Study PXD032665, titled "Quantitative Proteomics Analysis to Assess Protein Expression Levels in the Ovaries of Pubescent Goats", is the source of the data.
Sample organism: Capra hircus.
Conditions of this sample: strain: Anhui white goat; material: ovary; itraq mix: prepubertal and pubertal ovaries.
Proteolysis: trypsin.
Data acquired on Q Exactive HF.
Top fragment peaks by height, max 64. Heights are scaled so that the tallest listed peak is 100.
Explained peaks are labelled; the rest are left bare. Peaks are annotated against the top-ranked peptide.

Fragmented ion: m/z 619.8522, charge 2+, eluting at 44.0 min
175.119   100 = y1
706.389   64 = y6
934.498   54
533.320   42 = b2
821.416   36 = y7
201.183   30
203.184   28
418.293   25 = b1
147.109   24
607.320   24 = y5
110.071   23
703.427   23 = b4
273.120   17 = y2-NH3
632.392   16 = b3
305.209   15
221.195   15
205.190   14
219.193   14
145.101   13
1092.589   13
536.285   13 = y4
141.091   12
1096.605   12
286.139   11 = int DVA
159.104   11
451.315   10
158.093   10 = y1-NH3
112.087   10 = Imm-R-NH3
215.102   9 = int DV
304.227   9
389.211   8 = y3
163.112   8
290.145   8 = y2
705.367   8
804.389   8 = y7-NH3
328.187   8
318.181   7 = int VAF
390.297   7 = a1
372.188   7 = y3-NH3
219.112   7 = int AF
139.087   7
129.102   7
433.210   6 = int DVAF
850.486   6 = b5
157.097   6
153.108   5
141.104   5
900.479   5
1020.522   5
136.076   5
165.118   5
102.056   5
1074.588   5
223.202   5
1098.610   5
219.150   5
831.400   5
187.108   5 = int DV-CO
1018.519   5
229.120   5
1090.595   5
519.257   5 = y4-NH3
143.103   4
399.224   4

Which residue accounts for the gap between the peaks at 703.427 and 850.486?
Gap of 147.059 observed, consistent with residue mass 147.068 for phenylalanine (F).

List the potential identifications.
(itraq8)-IDVAFVDR
Estimated confidence: high

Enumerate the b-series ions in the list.
b1, b2, b3, b4 and b5.

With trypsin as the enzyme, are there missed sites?
None were missed.

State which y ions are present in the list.
y1, y2, y3, y4, y5, y6 and y7.

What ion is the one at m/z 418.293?
The m/z 418.293 peak is b1, meaning the first residue (I), charge 1+.